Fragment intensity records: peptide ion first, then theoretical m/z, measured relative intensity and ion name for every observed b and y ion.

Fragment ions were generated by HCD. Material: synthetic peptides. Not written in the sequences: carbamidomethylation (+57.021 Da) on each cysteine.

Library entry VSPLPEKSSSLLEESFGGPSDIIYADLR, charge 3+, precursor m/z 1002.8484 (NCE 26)
175.119 76 y1+
187.108 79 b2+
284.160 84 b3+
288.203 517 y2+
397.245 269 b4+
403.230 182 y3+
474.267 249 y4+
506.769 15 b10++
563.311 36 b11++
581.809 347 y10++
610.320 141 y11++
619.853 47 b12++
623.340 24 b6+
637.330 566 y5+
638.830 74 y12++
684.374 131 b13++
712.364 145 y13++
748.896 112 b14++
750.414 444 y6+
751.435 156 b7+
755.880 65 y14++
792.412 90 b15++
820.402 35 y15++
838.467 21 b8+
863.499 221 y7+
894.457 56 b17++
922.967 49 b18++
925.499 34 b9+
941.465 47 y17++
971.494 128 b19++
978.525 154 y8+
1012.531 37 b10+
1065.557 69 y9+
1072.523 57 b21++
1125.615 116 b11+
1129.065 47 b22++
1162.610 688 y10+
1219.632 486 y11+
1238.699 145 b12+
1276.653 999 y12+
1305.650 123 y24++
1367.742 72 b13+
1423.722 215 y13+
1496.784 71 b14+
1510.754 155 y14+
1583.816 45 b15+
1639.796 43 y15+
1730.885 33 b16+
1768.839 22 y16+
1787.906 37 b17+
1844.928 35 b18+

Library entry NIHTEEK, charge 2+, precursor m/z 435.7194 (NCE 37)
147.113 693 y1+
228.134 81 b2+
276.155 742 y2+
322.156 576 y5++
365.193 289 b3+
378.698 59 y6++
405.198 264 y3+
466.241 120 b4+
506.246 975 y4+
595.283 72 b5+
643.305 999 y5+
724.326 19 b6+

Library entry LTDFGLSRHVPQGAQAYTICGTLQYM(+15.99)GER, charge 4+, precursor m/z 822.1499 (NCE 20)
175.119 330 y1+
215.139 159 b2+
361.183 274 y3+
508.218 223 y4+
615.766 228 y10++
648.331 301 b18+++
671.282 625 y5+
672.308 349 y11++
739.369 208 b20+++
792.058 152 b22+++
799.340 999 y6+
839.937 500 b16++
880.420 160 y23+++
912.424 668 y7+
921.468 500 b17++
971.992 555 b18++
1013.472 220 y8+
1028.534 764 b19++
1070.494 990 y9+
1126.600 305 b10+
1230.524 486 y10+

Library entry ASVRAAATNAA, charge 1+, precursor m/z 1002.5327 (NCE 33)
275.135 57 y3+
414.246 457 b4+
447.220 60 y5+
556.320 69 b6+
627.357 84 b7+
842.448 179 b9+
844.464 71 y9+
913.485 120 b10+
931.496 999 y10+